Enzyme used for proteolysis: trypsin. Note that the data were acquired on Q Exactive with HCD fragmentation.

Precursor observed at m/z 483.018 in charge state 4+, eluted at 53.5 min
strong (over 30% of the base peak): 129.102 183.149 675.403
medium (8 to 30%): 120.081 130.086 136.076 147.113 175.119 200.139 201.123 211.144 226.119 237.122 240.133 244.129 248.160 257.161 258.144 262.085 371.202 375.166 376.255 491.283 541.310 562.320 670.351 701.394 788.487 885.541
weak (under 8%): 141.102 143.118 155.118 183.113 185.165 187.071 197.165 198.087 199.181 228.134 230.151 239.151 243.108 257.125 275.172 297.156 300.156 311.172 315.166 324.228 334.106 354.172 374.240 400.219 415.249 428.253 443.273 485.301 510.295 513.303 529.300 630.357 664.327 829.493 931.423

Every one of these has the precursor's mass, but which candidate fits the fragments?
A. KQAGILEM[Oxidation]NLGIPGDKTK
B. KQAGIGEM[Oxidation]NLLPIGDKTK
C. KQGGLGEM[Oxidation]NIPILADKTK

C, that is, KQGGLGEM[Oxidation]NIPILADKTK.

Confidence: 0.99
Interpreted peaks: 120.08 [b2-H2O^2], 129.10 [y1-H2O], 130.09 [y1-NH3], 147.11 [y1], 228.13 [internal GGL], 230.15 [y2-H2O], 239.15 [b2-H2O], 240.13 [b2-NH3], 243.11 [internal QGG], 248.16 [y2], 257.16 [b2], 297.16 [b3-NH3], 300.16 [internal LGE], 315.17 [internal ADK], 324.23 [internal IPI], 334.11 [internal GEM[Oxidation]], 371.20 [b4], 376.26 [y3], 428.25 [internal LADK], 443.27 [y8^2], 491.28 [y4], 510.30 [internal PILAD], 541.31 [b6], 562.32 [y5], 630.36 [y11^2], 670.35 [b7], 675.40 [y6], 788.49 [y7], 885.54 [y8], 931.42 [b9]